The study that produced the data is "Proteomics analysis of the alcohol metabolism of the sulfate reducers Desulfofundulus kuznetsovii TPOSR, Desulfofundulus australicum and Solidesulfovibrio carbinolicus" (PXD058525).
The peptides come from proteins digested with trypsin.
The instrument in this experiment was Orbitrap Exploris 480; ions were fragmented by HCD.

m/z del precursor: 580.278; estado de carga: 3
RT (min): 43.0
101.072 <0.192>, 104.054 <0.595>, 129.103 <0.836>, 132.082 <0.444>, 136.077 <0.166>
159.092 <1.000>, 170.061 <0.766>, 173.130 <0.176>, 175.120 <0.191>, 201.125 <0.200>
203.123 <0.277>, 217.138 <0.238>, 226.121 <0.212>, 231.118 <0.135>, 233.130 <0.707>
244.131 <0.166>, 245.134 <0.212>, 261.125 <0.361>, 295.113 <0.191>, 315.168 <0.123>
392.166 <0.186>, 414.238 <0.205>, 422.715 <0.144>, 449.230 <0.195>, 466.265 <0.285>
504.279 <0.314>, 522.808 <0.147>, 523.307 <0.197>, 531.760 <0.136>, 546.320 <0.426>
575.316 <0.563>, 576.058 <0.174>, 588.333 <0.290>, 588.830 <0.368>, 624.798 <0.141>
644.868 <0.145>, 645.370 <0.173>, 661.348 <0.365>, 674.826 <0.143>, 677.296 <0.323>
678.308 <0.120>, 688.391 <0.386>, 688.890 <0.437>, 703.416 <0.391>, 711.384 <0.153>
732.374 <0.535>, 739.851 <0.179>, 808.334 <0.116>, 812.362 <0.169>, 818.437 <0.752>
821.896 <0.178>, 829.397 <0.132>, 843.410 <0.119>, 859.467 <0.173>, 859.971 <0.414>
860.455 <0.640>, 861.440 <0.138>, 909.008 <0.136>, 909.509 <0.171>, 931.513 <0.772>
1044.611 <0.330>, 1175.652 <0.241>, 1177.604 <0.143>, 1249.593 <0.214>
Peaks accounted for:
Imm-Q: 101.072
Imm-M: 104.054
y1-H2O: 129.103
Imm-Y: 136.077
Imm-W: 159.092
a2: 233.130
b2: 261.125
b3: 392.166
y9++: 531.760
y4: 546.320
y11++: 624.798
y5: 661.348
b6: 677.296
y6: 732.374
y13++: 739.851
b7: 808.334
y14-H2O++: 812.362
y7-NH3: 843.410
y7: 860.455
Likeliest peptide: PYMVADMAQADWGRK (99%)
Molecular formula: C76H115N21O22S2; Matched intensity: 38%; Bond coverage: 9 of 14; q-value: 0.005; Observed mass: 1737.812 Da; Specificity: one end was not made by the enzyme; Stretches of unproven order: P1-Y2, A5-D6, W12-K15